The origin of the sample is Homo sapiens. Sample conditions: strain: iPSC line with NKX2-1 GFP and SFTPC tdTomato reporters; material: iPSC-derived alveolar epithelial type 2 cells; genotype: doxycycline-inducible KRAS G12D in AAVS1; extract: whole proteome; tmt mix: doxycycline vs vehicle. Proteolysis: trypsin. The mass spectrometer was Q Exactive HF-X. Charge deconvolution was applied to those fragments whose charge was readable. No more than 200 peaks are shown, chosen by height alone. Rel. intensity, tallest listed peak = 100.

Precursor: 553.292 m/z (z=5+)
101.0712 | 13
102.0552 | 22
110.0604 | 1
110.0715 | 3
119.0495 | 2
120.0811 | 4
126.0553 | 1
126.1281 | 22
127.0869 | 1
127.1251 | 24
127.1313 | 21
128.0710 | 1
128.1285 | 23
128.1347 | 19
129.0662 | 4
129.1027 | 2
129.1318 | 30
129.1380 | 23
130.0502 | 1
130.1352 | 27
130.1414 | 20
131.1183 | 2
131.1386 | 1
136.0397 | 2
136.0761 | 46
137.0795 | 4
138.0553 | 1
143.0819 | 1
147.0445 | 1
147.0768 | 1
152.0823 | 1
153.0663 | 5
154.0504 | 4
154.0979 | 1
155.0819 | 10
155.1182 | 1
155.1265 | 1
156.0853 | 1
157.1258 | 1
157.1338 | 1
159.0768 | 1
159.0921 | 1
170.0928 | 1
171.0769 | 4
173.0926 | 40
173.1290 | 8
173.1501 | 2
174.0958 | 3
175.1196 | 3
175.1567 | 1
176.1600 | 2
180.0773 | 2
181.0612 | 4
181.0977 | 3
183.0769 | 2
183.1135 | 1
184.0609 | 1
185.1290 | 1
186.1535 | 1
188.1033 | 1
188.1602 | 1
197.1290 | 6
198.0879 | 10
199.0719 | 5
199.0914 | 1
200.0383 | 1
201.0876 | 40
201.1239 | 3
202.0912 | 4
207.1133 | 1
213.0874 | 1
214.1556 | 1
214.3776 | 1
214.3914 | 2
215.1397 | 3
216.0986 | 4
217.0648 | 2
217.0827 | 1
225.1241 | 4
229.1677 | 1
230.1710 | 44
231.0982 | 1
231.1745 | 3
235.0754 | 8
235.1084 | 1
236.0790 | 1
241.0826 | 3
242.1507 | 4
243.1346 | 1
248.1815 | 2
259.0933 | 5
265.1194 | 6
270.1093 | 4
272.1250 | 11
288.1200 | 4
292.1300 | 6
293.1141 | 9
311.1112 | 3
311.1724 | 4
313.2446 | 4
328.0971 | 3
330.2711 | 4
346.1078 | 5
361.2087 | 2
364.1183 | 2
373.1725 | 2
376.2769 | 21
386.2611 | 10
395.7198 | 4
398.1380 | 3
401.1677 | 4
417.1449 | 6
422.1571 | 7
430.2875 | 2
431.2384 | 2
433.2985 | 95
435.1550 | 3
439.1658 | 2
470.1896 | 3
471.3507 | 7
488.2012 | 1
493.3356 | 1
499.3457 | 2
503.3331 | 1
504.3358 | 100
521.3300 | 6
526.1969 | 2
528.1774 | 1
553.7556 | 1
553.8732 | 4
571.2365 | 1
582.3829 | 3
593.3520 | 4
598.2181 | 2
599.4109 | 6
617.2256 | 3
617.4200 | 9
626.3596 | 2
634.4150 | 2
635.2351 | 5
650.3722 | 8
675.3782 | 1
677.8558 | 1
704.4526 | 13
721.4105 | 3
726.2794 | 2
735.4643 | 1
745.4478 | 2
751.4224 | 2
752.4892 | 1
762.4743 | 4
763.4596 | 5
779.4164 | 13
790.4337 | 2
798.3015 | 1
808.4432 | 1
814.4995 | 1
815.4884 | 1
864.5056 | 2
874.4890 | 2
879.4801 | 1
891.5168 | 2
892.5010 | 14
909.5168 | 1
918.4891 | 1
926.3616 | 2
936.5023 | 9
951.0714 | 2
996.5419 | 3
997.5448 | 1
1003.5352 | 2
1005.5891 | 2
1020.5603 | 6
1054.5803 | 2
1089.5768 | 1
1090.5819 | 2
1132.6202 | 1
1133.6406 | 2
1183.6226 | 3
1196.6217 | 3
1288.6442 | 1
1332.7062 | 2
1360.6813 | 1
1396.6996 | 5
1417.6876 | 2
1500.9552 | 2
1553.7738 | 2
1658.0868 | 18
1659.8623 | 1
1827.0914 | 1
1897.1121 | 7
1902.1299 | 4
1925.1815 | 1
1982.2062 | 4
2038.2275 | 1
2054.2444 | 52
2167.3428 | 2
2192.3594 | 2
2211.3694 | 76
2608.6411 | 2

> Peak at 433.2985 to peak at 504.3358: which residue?
They sit 71.0373 apart, and that matches alanine (A) (residue mass 71.0371).

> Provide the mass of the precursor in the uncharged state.
Computed: 2761.424 Da. Method: (m/z − 1.00728) × 5.

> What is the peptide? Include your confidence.
AEAESM(+15.99)YQIK(+229.16)YEELQSLAGK(+229.16)
Assignment confidence: 0.99
Could also be: none

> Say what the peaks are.
| m/z | ion |
|---|---|
| 376.2769 | y1 |
| 433.2985 | y2 |
| 504.3358 | y3 |
| 617.4200 | y4 |
| 704.4526 | y5 |
| 201.0876 | b2 |
| 272.1250 | b3 |
| 401.1677 | b4 |
| 488.2012 | b5 |
| 635.2351 | b6 |
| 798.3015 | b7 |
| 926.3616 | b8 |
| 1396.6996 | b10 |
| 599.4109 | y4-H2O |
| 814.4995 | y6-H2O |
| 815.4884 | y6-NH3 |
| 183.0769 | b2-H2O |
| 470.1896 | b5-H2O |
| 571.2365 | b6-CH4SO |
| 617.2256 | b6-H2O |
| 1332.7062 | b10-CH4SO |
| 173.0926 | a2 |
| 373.1725 | a4 |
| 129.0662 | AG internal |
| 157.1338 | LA-CO internal |
| 173.1290 | SL-CO internal |
| 183.1135 | SL-H2O internal |
| 185.1290 | LA internal |
| 188.1033 | QS-CO internal |
| 198.0879 | QS-H2O internal |
| 199.0719 | ES-H2O internal |
| 201.1239 | SL internal |
| 214.1556 | QI-CO internal |
| 215.1397 | EL-CO internal |
| 216.0986 | QS internal |
| 217.0648 | SM(+15.99)-H2O internal |
| 217.0827 | ES internal |
| 225.1241 | EL-H2O internal |
| 231.0982 | EE-CO internal |
| 235.0754 | SM(+15.99) internal |
| 241.0826 | EE-H2O internal |
| 242.1507 | QI internal |
| 243.1346 | EL internal |
| 259.0933 | EE internal |
| 265.1194 | YE-CO internal |
| 270.1093 | AES-H2O internal |
| 288.1200 | AES internal |
| 292.1300 | YQ internal |
| 293.1141 | YE internal |
| 346.1078 | ESM(+15.99)-H2O internal |
| 364.1183 | ESM(+15.99) internal |
| 398.1380 | SM(+15.99)Y internal |
| 422.1571 | YEE internal |
| 435.1550 | AESM(+15.99) internal |
| 439.1658 | M(+15.99)YQ internal |
| 471.3507 | IK(+229.16) internal |
| 493.3356 | K(+229.16)Y-CO internal |
| 521.3300 | K(+229.16)Y internal |
| 526.1969 | SM(+15.99)YQ internal |
| 634.4150 | IK(+229.16)Y internal |
| 650.3722 | K(+229.16)YE internal |
| 762.4743 | YQIK(+229.16) internal |
| 763.4596 | IK(+229.16)YE internal |
| 779.4164 | K(+229.16)YEE internal |
| 101.0712 | imm(Q) |
| 102.0552 | imm(E) |
| 136.0761 | imm(Y) |
| 230.1710 | intact tag |
| 126.1281 | reporter |
| 127.1251 | reporter |
| 127.1313 | reporter |
| 128.1285 | reporter |
| 128.1347 | reporter |
| 129.1318 | reporter |
| 129.1380 | reporter |
| 130.1352 | reporter |
| 130.1414 | reporter |
| 131.1386 | reporter |
| 137.0795 | imm(Y) isotope |
| 174.0958 | a2 isotope |
| 199.0914 | QS-H2O internal isotope |
| 202.0912 | b2 isotope |
| 231.1745 | intact tag isotope |
| 236.0790 | SM(+15.99) internal isotope |

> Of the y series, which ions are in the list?
y1, y2, y3, y4 and y5.

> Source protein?
Keratin, type II cytoskeletal 8 (KRT8, P05787), residues 276 to 295.

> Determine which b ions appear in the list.
b2, b3, b4, b5, b6, b7, b8 and b10.

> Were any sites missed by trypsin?
1 in total, after K10.